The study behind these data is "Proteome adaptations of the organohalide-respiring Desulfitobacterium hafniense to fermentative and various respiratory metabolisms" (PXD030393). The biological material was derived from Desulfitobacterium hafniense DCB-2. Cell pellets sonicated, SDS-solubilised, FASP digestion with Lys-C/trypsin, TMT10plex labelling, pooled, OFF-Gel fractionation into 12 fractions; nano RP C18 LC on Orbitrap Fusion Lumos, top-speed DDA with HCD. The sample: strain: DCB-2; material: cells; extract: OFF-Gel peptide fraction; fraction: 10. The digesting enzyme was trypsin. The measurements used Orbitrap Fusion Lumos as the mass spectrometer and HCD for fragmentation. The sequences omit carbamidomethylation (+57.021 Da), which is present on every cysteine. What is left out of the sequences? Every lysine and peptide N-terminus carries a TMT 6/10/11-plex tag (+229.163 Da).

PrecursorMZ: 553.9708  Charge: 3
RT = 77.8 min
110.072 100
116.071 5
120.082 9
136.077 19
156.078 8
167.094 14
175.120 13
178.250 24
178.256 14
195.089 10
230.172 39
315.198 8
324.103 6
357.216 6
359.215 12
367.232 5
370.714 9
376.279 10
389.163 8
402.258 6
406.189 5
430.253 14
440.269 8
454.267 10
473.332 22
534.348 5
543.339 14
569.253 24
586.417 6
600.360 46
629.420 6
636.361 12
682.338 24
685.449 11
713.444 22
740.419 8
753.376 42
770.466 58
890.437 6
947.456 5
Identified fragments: {"y1 +R": 175.120, "y3 +CA": 406.189, "y4 +Y": 569.253, "y5 +I": 682.338, "y6 +A": 753.376, "y7 +H": 890.437, "y8 +G": 947.456, "b1 +E": 359.215, "b2 +A": 430.253, "b3 +L": 543.339, "b4 +G": 600.360, "b5 +L": 713.444, "b6 +G": 770.466, "b7 2+ +H": 454.267, "y3-NH3": 389.163, "a2": 402.258, "a5": 685.449, "int GH-CO": 167.094, "int GH": 195.089, "int YC": 324.103, "Imm-H": 110.072, "Imm-Y": 136.077, "tag ion": 230.172}
Top candidate: EALGLGHAIYCAR - near certain
Modified residues: only the fixed ones; Precursor error: +8.4 ppm; Explained intensity: 75%; Backbone bonds with an ion: 11 of 12; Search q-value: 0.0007; Species: Desulfitobacterium hafniense; Precursor neutral mass: 1658.891 Da